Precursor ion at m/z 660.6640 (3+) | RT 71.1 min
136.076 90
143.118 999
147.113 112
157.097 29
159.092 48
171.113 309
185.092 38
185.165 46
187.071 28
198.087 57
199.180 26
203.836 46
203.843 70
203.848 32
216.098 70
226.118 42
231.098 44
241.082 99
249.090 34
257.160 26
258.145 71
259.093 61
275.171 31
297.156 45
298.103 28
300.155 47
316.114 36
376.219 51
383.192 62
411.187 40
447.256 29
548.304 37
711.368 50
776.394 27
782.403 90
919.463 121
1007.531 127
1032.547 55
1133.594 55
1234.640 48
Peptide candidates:
#1 GIEEGLM[Oxidation]TTIHAYTATQK, probability 99%
Modifications: oxidation on M7
Precursor mass error: +1.6 ppm
Share of listed intensity explained: 80%
Backbone bonds with an ion: 14 of 17
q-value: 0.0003
Stretches of unproven order: G1-I2, G5-M7
Peak identities: 147.113 -> y1; 275.171 -> y2; 376.219 -> y3; 447.256 -> y4; 548.304 -> y5; 711.368 -> y6; 782.403 -> y7; 919.463 -> y8; 1032.547 -> y9; 1133.594 -> y10; 1234.640 -> y11; 776.394 -> y14^2; 171.113 -> b2; 300.155 -> b3; 257.160 -> y2-H2O; 258.145 -> y2-NH3; 383.192 -> y7-NH3^2; 411.187 -> b4-H2O; 143.118 -> a2; 187.071 -> int EG; 231.098 -> int EE-CO; 241.082 -> int EE-H2O; 249.090 -> int M[Oxidation]T; 259.093 -> int EE; 298.103 -> int EEG-H2O; 316.114 -> int EEG; 136.076 -> immonium Y

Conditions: The digest was prepared with trypsin. MS instrument: Q Exactive.